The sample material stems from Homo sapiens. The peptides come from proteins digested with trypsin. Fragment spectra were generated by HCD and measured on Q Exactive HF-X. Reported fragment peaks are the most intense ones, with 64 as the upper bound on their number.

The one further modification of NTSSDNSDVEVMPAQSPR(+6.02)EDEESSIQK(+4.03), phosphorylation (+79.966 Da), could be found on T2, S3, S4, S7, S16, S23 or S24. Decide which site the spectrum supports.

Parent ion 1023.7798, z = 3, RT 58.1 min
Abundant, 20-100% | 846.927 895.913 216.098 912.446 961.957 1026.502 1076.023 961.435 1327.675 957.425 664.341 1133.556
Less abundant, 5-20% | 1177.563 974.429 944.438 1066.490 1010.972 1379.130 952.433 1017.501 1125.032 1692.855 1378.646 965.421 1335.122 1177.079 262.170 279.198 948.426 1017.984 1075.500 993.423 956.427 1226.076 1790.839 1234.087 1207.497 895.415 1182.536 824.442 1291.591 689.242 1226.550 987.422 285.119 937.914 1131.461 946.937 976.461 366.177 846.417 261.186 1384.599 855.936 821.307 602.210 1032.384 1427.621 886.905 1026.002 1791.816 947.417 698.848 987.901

Checked against y11(2+) at 664.341, y7 at 824.442 and y11 at 1327.675: S16 fits, no fit for S23. When tested against y11(2+) at 664.341, y7 at 824.442 and y11 at 1327.675, the placement at S16 holds and the placement at S24 does not. y15(2+) at 895.913, y16(2+) at 961.435 and y17(2+) at 1010.972 can be explained by S16 but not by S7. It sits on S16: NTSSDNSDVEVMPAQS(+79.97)PR(+6.02)EDEESSIQK(+4.03).

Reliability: very strong
Fragment assignments:
y2: 279.20
y7: 824.44
y11: 1327.68
y11(2+): 664.34
y15: 1790.84
y15(2+): 895.91
y16(2+): 961.44
y17(2+): 1010.97
y18(2+): 1075.50
y19(2+): 1125.03
y20(2+): 1182.54
y21(2+): 1226.08
y25(2+): 1427.62
b2: 216.10
y2-18: 261.19
y2-17: 262.17
y12-98(2+): 698.85
y15-98: 1692.86
y15-98(2+): 846.93
y15-18(2+): 886.91
y16-98(2+): 912.45
y18-98(2+): 1026.50
y18-18(2+): 1066.49
y19-98(2+): 1076.02
y20-98(2+): 1133.56
y21-98(2+): 1177.08
y22-98(2+): 1234.09
y23-98(2+): 1291.59
y24-98(2+): 1335.12
y25-98(2+): 1378.65
b3-18: 285.12
b6-17: 602.21
b7-17: 689.24
b10-17: 1032.38
b11-17: 1131.46
b18-98(2+): 952.43